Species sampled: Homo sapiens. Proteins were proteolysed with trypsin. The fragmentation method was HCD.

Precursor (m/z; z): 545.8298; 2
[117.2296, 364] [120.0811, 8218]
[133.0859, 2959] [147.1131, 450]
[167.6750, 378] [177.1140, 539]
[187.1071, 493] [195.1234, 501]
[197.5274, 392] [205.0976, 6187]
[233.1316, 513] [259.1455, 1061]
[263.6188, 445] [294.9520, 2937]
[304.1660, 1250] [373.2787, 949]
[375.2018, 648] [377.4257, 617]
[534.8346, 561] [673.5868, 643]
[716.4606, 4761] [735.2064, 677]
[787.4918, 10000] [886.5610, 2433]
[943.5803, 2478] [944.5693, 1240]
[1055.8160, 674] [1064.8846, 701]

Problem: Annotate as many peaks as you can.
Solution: 120.0811 (imm(F)), 147.1131 (y1), 205.0976 (b2), 304.1660 (b3), 373.2787 (y3), 375.2018 (b4), 716.4606 (y6), 787.4918 (y7), 886.5610 (y8), 943.5803 (y9)

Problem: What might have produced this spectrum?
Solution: {"FGVATEILLK": 0.99}